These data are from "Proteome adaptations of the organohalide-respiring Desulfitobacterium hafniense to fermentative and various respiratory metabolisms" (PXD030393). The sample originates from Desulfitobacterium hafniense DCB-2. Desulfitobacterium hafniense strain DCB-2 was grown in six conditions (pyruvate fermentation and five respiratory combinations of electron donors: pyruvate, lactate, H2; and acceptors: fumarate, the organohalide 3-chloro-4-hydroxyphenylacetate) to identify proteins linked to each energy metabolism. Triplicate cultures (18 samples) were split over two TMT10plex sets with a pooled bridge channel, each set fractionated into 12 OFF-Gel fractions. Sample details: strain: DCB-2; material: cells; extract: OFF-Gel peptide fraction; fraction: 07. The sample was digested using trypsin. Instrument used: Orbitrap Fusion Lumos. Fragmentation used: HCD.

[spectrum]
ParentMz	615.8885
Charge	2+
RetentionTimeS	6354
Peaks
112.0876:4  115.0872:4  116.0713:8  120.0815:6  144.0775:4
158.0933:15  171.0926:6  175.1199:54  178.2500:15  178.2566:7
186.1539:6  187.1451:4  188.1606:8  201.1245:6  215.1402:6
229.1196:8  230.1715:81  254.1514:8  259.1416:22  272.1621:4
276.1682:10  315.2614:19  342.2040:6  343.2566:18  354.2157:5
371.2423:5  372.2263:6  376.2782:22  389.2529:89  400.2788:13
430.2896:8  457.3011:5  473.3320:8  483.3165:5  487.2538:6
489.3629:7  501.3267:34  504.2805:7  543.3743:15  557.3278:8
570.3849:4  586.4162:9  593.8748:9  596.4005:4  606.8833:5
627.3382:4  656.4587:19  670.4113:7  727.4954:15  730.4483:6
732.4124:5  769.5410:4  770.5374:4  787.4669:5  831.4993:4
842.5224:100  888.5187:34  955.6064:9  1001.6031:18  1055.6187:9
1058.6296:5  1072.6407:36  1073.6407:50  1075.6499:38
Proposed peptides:
1. [TMT6plex]-LGTLIDLTR, probability 99%
Mods: a TMT 6/10/11-plex tag on the N-terminus; Elemental formula: C52[13C]4H100N13[15N]O16; Monoisotopic mass: 1229.7546 Da; Precursor error: +6.3 ppm; Cleavages seen: 7 of 8; Source protein: 4Fe-4S ferredoxin iron-sulfur binding domain-containing protein (Dhaf_4394, B8FVJ7); Location: 42-50; Neutral mass: 1229.762 Da; Order taken from the database: none
Labelled peaks: 175.1199 y1, 276.1682 y2, 389.2529 y3, 504.2805 y4, 730.4483 y6, 831.4993 y7, 888.5187 y8, 343.2566 b1, 400.2788 b2, 501.3267 b3, 727.4954 b5, 842.5224 b6, 955.6064 b7, 158.0933 y1-17, 259.1416 y2-17, 371.2423 y3-18, 372.2263 y3-17, 487.2538 y4-17, 483.3165 b3-18, 596.4005 b4-18, 315.2614 a1, 473.3320 a3, 606.8833 prec-18^2, 187.1451 internal TL-28, 201.1245 internal ID-28, 215.1402 internal TL, 229.1196 internal ID, 254.1514 internal GTL-18, 272.1621 internal GTL, 342.2040 internal LID, 112.0876 imm(R-17), 230.1715 tag ion